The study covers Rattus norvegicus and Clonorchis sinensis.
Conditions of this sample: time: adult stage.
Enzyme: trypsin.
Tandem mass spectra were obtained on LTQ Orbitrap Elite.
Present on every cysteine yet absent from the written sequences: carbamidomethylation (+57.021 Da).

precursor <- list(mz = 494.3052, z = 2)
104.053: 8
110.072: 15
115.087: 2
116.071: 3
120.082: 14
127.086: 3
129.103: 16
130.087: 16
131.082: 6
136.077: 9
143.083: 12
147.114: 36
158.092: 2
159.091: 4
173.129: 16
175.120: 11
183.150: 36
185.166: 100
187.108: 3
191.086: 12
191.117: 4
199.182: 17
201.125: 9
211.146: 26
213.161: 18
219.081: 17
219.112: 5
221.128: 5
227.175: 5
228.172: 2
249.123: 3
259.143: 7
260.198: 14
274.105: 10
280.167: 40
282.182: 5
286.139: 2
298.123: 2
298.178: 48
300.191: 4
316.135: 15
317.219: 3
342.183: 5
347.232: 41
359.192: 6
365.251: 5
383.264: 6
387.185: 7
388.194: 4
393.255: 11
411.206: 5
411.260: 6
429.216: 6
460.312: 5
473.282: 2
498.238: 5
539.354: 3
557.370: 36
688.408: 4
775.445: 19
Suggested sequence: VISMPISIK
Probability: 0.50
Close rivals: VISMPISLK (0.50)
I/L variants: identical fragment masses.
Observed mass: 986.596 Da
Labelled peaks for the first candidate: 185.166 [a2+], 298.178 [internal PIS], 347.232 [y3+], 280.167 [internal PIS-H2O], 183.150 [internal PI-CO], 557.370 [y5+], 147.114 [y1+], 211.146 [internal PI], 775.445 [y7+], 213.161 [b2+], 219.081 [internal SM], 173.129 [internal IS-CO], 129.103 [y1-H2O+], 130.087 [y1-NH3+], 316.135 [internal SMP], 260.198 [y2+], 191.086 [internal SM-CO], 201.125 [internal IS], 104.053 [imm M], 411.260 [internal PISI], 460.312 [y4+], 282.182 [b3-H2O+], 688.408 [y6+], 300.191 [b3+], 539.354 [y5-H2O+], 298.123 [internal SMP-H2O]